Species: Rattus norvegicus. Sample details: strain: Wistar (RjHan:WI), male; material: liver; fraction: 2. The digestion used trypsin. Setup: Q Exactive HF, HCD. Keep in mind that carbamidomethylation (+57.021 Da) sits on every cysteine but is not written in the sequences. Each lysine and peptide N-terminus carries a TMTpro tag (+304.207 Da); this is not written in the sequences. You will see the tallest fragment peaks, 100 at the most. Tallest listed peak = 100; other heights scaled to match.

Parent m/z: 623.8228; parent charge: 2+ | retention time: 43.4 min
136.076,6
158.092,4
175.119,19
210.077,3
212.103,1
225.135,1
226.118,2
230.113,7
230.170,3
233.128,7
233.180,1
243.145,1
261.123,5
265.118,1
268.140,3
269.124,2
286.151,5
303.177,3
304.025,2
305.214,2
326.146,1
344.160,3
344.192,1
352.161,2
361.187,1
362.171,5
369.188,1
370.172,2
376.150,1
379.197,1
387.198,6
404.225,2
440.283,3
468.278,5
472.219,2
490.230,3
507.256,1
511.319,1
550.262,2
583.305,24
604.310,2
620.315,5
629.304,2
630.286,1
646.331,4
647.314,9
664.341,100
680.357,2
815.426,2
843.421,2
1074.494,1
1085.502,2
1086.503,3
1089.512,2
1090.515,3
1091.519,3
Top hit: YDPYTQR
Probability correct: 0.99
Alternative assignments: none
Precursor mass error: -0.3 ppm; Intensity explained: 81%; Backbone bonds with an ion: 6 of 6; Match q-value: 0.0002; Stretches of unproven order: none
Labelled peaks:
- y1, 175.119
- y2, 303.177
- y3, 404.225
- y5, 664.341
- b1, 468.278
- b2, 583.305
- b3, 680.357
- b4, 843.421
- y1-NH3, 158.092
- y2-NH3, 286.151
- y3-NH3, 387.198
- y4-NH3, 550.262
- y5-H2O, 646.331
- y5-NH3, 647.314
- a1, 440.283
- a4, 815.426
- int TQ-H2O, 212.103
- int TQ, 230.113
- int PY-CO, 233.128
- int PY, 261.123
- int YT, 265.118
- int PYT-H2O, 344.160
- int PYT, 362.171
- int DPY, 376.150
- int PYTQ, 490.230
- Imm-Y, 136.076
- whole tag, 305.214